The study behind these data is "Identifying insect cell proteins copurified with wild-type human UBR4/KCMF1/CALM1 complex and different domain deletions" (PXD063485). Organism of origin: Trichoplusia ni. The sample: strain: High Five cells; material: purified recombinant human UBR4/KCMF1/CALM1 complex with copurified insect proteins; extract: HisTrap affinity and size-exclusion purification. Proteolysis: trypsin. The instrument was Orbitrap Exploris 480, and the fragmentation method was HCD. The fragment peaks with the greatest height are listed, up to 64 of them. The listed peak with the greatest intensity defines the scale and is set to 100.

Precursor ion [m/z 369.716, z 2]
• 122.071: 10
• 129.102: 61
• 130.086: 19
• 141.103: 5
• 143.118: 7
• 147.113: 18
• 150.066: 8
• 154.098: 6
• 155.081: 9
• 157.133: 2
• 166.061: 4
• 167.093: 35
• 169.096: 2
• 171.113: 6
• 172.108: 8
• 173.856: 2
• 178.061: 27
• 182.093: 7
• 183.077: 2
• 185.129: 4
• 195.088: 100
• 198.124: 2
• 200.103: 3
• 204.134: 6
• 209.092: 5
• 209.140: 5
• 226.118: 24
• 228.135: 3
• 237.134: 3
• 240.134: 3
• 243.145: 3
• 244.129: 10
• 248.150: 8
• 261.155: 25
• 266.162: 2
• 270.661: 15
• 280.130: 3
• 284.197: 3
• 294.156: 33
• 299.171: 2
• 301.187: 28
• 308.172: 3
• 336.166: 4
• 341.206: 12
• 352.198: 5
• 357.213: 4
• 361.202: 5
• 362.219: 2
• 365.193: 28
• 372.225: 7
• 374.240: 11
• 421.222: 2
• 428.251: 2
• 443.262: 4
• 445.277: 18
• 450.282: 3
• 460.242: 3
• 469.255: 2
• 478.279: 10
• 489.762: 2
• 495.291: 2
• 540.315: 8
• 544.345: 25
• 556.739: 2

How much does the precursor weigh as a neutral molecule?
737.417 Da, which is the difference m/z − 1.00728 multiplied by 2.

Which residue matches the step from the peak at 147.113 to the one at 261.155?
Between the peaks lies a gap of 114.042, matching asparagine (N), for which the residue mass is 114.043.

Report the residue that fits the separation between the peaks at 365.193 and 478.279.
The two peaks differ by 113.086; this matches leucine or isoleucine (L/I), residue mass 113.084.

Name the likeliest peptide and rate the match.
#1 GHVALNK - very high

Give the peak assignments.
195.09,b2
129.10,y1-H2O
167.09,a2
294.16,b3
365.19,b4
544.35,y5
261.16,y2
130.09,y1-NH3
445.28,y4
147.11,y1
341.21,y6++
374.24,y3
244.13,y2-NH3
478.28,b5
143.12,internal VA-CO
171.11,internal VA
209.14,internal HV-CO
361.20,precursor-NH3++
185.13,internal AL
357.21,y3-NH3
284.20,internal VAL
308.17,internal HVA
237.13,internal HV
243.15,y2-H2O
450.28,a5
228.14,internal LN
266.16,a3
299.17,internal ALN
157.13,internal AL-CO
428.25,y4-NH3

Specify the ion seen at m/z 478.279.
m/z: 478.279 | Ion: b5 | Description: the first 5 residues (GHVAL), charge 1+

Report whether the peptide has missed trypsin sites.
Zero.